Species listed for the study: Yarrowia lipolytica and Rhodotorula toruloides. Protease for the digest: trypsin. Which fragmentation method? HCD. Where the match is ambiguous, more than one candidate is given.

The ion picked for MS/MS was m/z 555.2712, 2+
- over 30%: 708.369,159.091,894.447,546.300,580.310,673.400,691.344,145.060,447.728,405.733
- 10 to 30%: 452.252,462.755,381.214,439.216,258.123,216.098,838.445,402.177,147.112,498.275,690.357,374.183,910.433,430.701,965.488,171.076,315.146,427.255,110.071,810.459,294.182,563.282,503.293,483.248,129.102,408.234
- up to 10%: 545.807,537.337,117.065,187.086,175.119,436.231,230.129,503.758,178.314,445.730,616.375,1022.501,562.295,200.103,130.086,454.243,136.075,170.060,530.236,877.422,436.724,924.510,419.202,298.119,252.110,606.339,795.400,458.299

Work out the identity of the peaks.
147.112 is y1 | 294.182 is y2 | 381.214 is y3 | 452.252 is y4 | 580.310 is y5 | 708.369 is y6 | 894.447 is y7 | 447.728 is y7^2+ | 965.488 is y8 | 483.248 is y8^2+ | 1022.501 is y9 | 145.060 is b2 | 216.098 is b3 | 402.177 is b4 | 530.236 is b5 | 129.102 is y1-H2O | 130.086 is y1-NH3 | 562.295 is y5-H2O | 563.282 is y5-NH3 | 690.357 is y6-H2O | 691.344 is y6-NH3 | 877.422 is y7-NH3 | 439.216 is y7-NH3^2+ | 117.065 is a2 | 374.183 is a4 | 200.103 is internal QA | 230.129 is internal AW-CO | 258.123 is internal AW | 315.146 is internal WQ | 159.091 is imm(W)

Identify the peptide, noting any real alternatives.
SGAWQQASFK
Probability: 0.99
Runners-up: none

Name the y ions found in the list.
y1, y2, y3, y4, y5, y6, y7, y8 and y9.

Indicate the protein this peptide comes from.
phenylalanine--tRNA ligase (FGENESH: predicted gene_2.491, A0A0K3CE56, Rhodotorula toruloides), residues 227 to 236.